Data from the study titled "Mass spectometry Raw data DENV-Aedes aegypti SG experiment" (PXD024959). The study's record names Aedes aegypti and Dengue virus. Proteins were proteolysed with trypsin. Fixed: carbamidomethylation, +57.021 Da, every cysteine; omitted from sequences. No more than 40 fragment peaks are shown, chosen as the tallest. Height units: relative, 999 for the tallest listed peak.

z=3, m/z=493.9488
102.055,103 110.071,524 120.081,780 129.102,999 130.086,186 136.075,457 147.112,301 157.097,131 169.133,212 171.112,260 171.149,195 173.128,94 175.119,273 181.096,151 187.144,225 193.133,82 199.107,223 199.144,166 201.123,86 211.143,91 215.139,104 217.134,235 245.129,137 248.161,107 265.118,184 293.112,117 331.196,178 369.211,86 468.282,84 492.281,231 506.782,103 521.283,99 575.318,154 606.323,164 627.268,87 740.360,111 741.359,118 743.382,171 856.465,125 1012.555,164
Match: GVPTIGVIHNPFTK
Confidence: firm, 99%
Chemical formula: C69H110N18O18
Share of listed intensity explained: 66%
Cleavages seen: 8 of 13
Order taken from the database: G1-V2, P3-I5, G6-V7, P11-F12
Peak identities: a2 129.102; immonium F 120.081; immonium H 110.071; y1 147.112; int. IG 171.112; int. PF-CO 217.134; y4 492.281; int. TI-CO 187.144; int. PT 199.107; y1-NH3 130.086; y6 743.382; y5 606.323; y9 1012.555; int. PT-H2O 181.096; int. PF 245.129; b2 157.097; y7 856.465; y2 248.161; int. TI 215.139; y9^2+ 506.782; int. PTIG 369.211; b5 468.282